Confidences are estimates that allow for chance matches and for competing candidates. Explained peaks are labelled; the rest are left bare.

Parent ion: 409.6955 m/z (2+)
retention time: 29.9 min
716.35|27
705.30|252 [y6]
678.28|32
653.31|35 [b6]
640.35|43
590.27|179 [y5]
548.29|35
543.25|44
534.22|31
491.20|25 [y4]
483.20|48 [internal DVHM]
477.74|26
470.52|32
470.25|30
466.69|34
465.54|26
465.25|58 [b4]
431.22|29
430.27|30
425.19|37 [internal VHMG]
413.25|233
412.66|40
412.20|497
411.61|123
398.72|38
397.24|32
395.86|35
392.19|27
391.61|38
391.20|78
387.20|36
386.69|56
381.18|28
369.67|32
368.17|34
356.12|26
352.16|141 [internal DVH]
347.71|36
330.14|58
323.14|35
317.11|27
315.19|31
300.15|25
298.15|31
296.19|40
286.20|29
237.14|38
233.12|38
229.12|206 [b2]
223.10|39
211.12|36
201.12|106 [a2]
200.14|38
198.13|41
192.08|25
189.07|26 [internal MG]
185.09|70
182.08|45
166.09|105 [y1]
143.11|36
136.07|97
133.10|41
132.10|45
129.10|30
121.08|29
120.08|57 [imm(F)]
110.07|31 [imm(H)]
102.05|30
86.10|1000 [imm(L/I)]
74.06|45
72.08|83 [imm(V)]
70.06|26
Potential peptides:
* LDVHMGF - 95%
Molecular formula: C37H55N9O10S; Error: -3.4 ppm; Explained intensity: 46%; Organism: Methylotuvimicrobium alcaliphilum; Measured neutral mass: 817.376 Da

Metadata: The origin of the sample is Methylotuvimicrobium alcaliphilum 20Z. The study asks how a Methylotuvimicrobium alcaliphilum strain adapted by laboratory evolution to tolerate rhamnolipids differs from its parent when grown on methane without rhamnolipids. The wild-type and adapted (DASS) strains were grown in triplicate in Pi medium under methane–air, and cells were harvested at 24 and 48 h for whole-proteome analysis. Proteomic results were combined with metabolite and fatty acid measurements. Experimental condition: material: cells; medium: Pi medium with methane. Proteins were proteolysed with trypsin. The instrument was 6550 iFunnel Q-TOF LC/MS.